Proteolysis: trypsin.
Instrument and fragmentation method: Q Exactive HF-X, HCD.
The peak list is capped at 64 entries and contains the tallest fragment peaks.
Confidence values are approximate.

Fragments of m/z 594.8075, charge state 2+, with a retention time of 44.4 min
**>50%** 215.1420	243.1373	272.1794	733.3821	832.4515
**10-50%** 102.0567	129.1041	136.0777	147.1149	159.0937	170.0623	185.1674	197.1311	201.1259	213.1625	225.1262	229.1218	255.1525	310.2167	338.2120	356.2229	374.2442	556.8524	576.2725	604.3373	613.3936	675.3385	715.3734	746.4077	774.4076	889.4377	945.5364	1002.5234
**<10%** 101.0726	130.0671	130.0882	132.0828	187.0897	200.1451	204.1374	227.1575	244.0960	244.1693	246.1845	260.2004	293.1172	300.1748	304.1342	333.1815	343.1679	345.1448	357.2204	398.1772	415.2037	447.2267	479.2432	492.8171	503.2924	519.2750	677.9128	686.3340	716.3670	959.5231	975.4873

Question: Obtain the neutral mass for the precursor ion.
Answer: First m/z − 1.00728, then × 2: 1187.600 Da.

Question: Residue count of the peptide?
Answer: The peptide is 10 residues long.

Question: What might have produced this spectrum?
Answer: WIDVVENEGK (high, 99%)

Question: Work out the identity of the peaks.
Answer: y1 = 147.1149; y2 = 204.1374; y3 = 333.1815; y4 = 447.2267; y5 = 576.2725; y6 = 675.3385; y7 = 774.4076; y8 = 889.4377; y9 = 1002.5234; b2 = 300.1748; b3 = 415.2037; y1-H2O = 129.1041; y1-NH3 = 130.0882; a2 = 272.1794; VEN internal = 343.1679; imm(E) = 102.0567; imm(W) = 159.0937
Likely also present: ELIVETENLK/2 at m/z 594.34, with b2 = 243.1373; y2 = 260.2004; b3 = 356.2229; y3 = 374.2442; y4 = 503.2924; y5 = 604.3373; y6 = 733.3821; y7 = 832.4515; y8 = 945.5364